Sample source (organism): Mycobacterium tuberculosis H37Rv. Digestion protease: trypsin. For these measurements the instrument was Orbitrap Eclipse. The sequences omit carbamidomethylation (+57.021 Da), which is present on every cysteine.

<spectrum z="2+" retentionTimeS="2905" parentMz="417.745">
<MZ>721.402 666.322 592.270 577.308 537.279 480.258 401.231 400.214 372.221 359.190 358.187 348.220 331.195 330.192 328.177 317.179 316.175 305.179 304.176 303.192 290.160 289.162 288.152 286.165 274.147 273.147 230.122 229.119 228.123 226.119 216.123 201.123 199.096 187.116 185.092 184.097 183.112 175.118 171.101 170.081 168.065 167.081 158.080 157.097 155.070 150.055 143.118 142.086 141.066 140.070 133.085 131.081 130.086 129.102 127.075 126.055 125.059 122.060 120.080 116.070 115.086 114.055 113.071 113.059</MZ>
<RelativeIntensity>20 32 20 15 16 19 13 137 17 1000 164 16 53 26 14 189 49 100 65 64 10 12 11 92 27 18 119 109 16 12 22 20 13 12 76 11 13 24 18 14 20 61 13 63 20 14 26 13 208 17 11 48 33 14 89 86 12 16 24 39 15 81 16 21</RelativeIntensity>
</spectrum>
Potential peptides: {"IGAIAYAR": "probable, 90%"}
Mods: none; Molecular formula: C38H63N11O10; Matched intensity: 2%; Backbone bonds with an ion: 3 of 7; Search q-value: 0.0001; Source protein: CTP synthase (pyrG, P9WHK7); Taxon: Mycobacterium tuberculosis; Precursor neutral mass: 833.475 Da
Fragment ions:
| m/z | ion |
|---|---|
| 143.118 | a(2) |
| 175.118 | y(1) |
| 480.258 | y(4) |
| 721.402 | y(7) |